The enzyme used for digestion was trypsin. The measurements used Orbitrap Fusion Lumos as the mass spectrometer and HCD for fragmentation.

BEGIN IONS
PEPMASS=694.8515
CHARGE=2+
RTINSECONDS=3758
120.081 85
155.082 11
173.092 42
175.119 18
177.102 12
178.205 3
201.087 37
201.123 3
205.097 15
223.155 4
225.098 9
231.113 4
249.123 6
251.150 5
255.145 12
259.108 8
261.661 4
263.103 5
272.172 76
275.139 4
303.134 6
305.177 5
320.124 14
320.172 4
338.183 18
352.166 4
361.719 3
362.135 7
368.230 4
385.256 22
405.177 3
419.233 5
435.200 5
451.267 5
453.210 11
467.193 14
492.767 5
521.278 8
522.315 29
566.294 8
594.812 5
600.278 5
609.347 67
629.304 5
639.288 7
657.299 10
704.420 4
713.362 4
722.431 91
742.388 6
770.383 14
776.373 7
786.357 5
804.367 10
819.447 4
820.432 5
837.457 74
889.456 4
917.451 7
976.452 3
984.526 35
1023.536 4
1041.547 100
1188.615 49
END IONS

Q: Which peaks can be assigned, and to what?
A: y1 (175.12), y2 (272.17), y3 (385.26), y4 (522.32), y5 (609.35), y6 (722.43), y6²⁺ (361.72), y7 (837.46), y7²⁺ (419.23), y8 (984.53), y8²⁺ (492.77), y9 (1041.55), y9²⁺ (521.28), y10 (1188.62), y10²⁺ (594.81), b2 (201.09), b4 (405.18), y2-NH3 (255.15), y3-NH3 (368.23), y6-H2O (704.42), y7-H2O (819.45), y7-NH3 (820.43), y9-H2O (1023.54), a2 (173.09), int FG-CO (177.10), int LS (201.12), int FG (205.10), int HI-CO (223.16), int SH (225.10), int HI (251.15), int FD (263.10), int GFD (320.12), int LSH-H2O (320.17), int LSH (338.18), int FGF (352.17), int LSHI (451.27), int DLSH (453.21), int FGFD (467.19), imm. F (120.08)

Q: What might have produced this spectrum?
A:
1. AEFGFDLSHIPR - 0.99

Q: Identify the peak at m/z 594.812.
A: Identity of m/z 594.812: y10²⁺ - the last 10 residues (FGFDLSHIPR), charge 2+.

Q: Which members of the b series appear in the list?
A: b2 and b4.